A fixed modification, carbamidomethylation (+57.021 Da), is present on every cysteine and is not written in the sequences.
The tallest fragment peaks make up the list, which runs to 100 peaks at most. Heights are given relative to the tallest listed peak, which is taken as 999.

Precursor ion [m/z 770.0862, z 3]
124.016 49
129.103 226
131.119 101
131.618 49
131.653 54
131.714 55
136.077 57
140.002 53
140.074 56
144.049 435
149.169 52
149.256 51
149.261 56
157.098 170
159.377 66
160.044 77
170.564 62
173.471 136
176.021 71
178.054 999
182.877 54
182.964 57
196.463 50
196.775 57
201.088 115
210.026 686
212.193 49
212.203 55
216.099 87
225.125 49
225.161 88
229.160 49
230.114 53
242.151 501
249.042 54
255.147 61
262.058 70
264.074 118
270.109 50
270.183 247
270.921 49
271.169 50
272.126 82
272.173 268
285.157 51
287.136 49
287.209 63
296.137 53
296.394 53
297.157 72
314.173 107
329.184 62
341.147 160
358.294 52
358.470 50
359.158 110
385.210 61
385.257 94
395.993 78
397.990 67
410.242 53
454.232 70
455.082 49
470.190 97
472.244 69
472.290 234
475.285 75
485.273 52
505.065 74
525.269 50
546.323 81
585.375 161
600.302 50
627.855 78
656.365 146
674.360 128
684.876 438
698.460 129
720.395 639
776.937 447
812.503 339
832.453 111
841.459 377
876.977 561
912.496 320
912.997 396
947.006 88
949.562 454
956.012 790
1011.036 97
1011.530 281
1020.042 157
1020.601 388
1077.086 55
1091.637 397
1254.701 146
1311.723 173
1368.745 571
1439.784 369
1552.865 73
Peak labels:
272.173,y2
385.257,y3
472.290,y4
585.375,y5
698.460,y6
812.503,y7
949.562,y8
475.285,y8 2+
1020.601,y9
1091.637,y10
546.323,y10 2+
1254.701,y11
627.855,y11 2+
1311.723,y12
656.365,y12 2+
1368.745,y13
684.876,y13 2+
1439.784,y14
720.395,y14 2+
1552.865,y15
776.937,y15 2+
841.459,y16 2+
876.977,y17 2+
912.496,y18 2+
956.012,y19 2+
1020.042,y20 2+
157.098,b2
270.183,b3
485.273,b5
255.147,y2-NH3
832.453,y16-H2O 2+
947.006,y19-H2O 2+
1011.036,y20-H2O 2+
1011.530,y20-NH3 2+
129.103,a2
201.088,int(AE)
216.099,int(QS)
230.114,int(SAA)
242.151,int(IQ)
272.126,int(AAE)
287.136,int(QSA)
314.173,int(AEL)
329.184,int(IQS)
359.158,int(SAAE)
385.210,int(AAEL)
136.077,imm. Y
912.997,y18 2+ M+1
Potential peptides: {"GVIQSAAELAGGYAAHNLLSLPR": 0.99}
Theoretical neutral mass: 2307.2335 Da
Explained intensity: 67%
Organism: Kuenenia stuttgartiensis
Stretches of unproven order: G1-V2, P22-R23

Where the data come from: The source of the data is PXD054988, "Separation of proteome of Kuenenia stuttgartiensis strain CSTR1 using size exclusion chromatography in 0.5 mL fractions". Species sampled: Candidatus Kuenenia stuttgartensis. Conditions of this sample: run type: fraction series; strain: CSTR1; material: cell extract; extract: size exclusion fraction F18 (0.5 mL); fraction: F18. Protease for the digest: trypsin. Spectra from Orbitrap Fusion, fragmentation method HCD.